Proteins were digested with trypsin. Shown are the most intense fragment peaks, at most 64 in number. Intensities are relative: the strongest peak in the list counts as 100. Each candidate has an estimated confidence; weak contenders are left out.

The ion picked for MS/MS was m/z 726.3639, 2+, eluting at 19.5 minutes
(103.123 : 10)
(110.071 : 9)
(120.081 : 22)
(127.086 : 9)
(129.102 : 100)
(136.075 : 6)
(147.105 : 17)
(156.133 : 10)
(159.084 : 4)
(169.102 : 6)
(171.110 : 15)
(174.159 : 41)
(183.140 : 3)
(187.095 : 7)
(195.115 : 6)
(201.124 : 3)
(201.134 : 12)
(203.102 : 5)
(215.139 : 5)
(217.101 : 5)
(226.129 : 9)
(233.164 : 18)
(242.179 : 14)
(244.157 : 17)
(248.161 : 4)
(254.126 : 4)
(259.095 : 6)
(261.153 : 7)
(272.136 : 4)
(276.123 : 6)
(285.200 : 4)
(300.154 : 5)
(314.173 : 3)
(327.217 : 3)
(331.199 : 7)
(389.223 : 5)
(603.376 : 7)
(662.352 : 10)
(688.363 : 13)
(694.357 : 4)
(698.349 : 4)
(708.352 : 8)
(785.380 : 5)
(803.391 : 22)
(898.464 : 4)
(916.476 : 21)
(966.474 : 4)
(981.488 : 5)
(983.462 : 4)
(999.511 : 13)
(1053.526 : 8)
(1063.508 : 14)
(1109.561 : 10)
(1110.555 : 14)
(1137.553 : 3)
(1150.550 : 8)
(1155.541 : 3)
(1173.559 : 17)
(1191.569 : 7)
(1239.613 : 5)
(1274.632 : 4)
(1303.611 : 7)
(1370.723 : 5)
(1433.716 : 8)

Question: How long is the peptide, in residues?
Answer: Residue count: 12.

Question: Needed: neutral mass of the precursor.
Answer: Applying (m/z − 1.00728) × 2 yields 1450.713 Da.

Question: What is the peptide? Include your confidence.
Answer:
* LFQM[Oxidation]LDTQQSPK (0.99)

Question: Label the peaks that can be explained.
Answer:
331.199  y3
688.363  y6
803.391  y7
916.476  y8
1063.508  y9
1191.569  y10
389.223  b3
129.102  y1-18
314.173  y3-17
785.380  y7-18
898.464  y8-18
999.511  y9-64
1173.559  y10-18
1274.632  y11-64
233.164  a2
120.081  F immonium

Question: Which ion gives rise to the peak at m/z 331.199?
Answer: m/z 331.199 = y3; the last 3 residues (SPK), charge 1+.

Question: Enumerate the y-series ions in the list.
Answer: y3, y6, y7, y8, y9 and y10.